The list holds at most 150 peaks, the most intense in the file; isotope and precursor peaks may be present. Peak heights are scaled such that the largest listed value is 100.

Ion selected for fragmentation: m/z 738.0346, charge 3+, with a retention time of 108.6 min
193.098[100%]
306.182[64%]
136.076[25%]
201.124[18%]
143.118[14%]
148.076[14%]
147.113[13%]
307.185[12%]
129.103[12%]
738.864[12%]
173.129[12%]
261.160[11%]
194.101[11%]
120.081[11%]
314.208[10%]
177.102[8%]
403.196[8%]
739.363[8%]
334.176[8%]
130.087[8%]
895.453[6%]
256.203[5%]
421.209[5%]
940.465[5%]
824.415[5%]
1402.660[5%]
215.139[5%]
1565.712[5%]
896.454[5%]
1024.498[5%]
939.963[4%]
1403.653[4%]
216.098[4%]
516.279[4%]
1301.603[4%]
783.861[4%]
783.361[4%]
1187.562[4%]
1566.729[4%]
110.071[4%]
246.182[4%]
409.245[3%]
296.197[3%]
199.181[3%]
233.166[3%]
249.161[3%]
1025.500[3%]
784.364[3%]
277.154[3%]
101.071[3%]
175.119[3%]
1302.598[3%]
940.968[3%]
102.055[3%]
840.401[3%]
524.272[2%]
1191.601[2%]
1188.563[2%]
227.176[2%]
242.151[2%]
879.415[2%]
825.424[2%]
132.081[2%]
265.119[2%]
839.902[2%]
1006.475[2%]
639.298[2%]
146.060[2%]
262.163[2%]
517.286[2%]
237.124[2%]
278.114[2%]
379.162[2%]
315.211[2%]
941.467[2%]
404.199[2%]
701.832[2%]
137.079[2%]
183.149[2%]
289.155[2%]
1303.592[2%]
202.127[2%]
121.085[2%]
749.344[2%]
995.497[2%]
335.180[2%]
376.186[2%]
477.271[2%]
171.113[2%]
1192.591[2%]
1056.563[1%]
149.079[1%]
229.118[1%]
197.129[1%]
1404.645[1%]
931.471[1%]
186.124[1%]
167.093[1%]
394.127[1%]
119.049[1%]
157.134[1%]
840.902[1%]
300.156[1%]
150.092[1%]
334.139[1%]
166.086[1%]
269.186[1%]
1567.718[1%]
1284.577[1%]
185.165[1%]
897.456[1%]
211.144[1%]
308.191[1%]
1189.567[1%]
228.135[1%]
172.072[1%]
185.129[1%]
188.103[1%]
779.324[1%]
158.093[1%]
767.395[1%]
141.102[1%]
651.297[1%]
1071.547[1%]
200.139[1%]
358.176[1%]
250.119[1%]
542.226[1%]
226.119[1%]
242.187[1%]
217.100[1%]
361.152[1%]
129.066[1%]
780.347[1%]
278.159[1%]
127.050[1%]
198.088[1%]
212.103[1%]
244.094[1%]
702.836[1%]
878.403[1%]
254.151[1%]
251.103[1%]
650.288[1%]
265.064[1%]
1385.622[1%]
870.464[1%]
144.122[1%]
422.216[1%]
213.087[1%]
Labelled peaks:
147.113,y1 +K
246.182,y2 +V
409.245,y3 +Y
524.272,y4 +D
639.298,y5 +D
767.395,y6 +K
824.415,y7 +G
895.453,y8 +A
1024.498,y9 +E
1187.562,y10 +Y
1301.603,y11 +N
1402.660,y12 +T
701.832,y12 2+
1565.712,y13 +Y
783.361,y13 2+
839.902,y14 2+ +I
939.963,y16 2+ +SL
334.176,b2 +[+57.0215]-YI
421.209,b3 +S
129.103,y1-H2O
130.087,y1-NH3
1284.577,y11-NH3
1385.622,y12-NH3
403.196,b3-H2O
516.279,b4-H2O
193.098,a1
306.182,a2
101.071,int AG-CO
129.066,int AG
173.129,int IS-CO
186.124,int GK
188.103,int TN-CO
198.088,int TN-H2O
199.181,int LI-CO
201.124,int IS
216.098,int TN
227.176,int LI
237.124,int YT-CO
249.161,int IY-CO
250.119,int NY-CO
265.119,int YT
277.154,int IY
278.114,int NY
296.197,int ISL-H2O
314.208,int ISL
361.152,int YTN-H2O
379.162,int YTN
394.127,int DDY
477.271,int SLIY
542.226,int YTNY
102.055,imm E
136.076,imm Y
137.079,imm Y isotope
194.101,a1 isotope
202.127,int IS isotope
217.100,int TN isotope
278.159,int IY isotope
307.185,a2 isotope
308.191,a2 2nd isotope
315.211,int ISL isotope
335.180,b2 isotope
404.199,b3-H2O isotope
422.216,b3 isotope
517.286,b4-H2O isotope
783.861,y13 2+ isotope
784.364,y13 2+ 2nd isotope
825.424,y7 isotope
840.401,y14 2+ isotope
840.902,y14 2+ 2nd isotope
896.454,y8 isotope
897.456,y8 2nd isotope
940.465,y16 2+ isotope
940.968,y16 2+ 2nd isotope
941.467,y16 2+ 3rd isotope
1025.500,y9 isotope
1188.563,y10 isotope
1189.567,y10 2nd isotope
1302.598,y11 isotope
1303.592,y11 2nd isotope
1403.653,y12 isotope
1404.645,y12 2nd isotope
1566.729,y13 isotope
Top candidate: [+57.0215]-YISLIYTNYEAGKDDYVK
Estimated confidence: 0.70
Alternatives: something else (0.30)
Precursor neutral mass: 2211.082 Da

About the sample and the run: Species of origin: Homo sapiens. The digest was prepared with trypsin. Fragmentation was carried out by HCD, with Q Exactive as the instrument.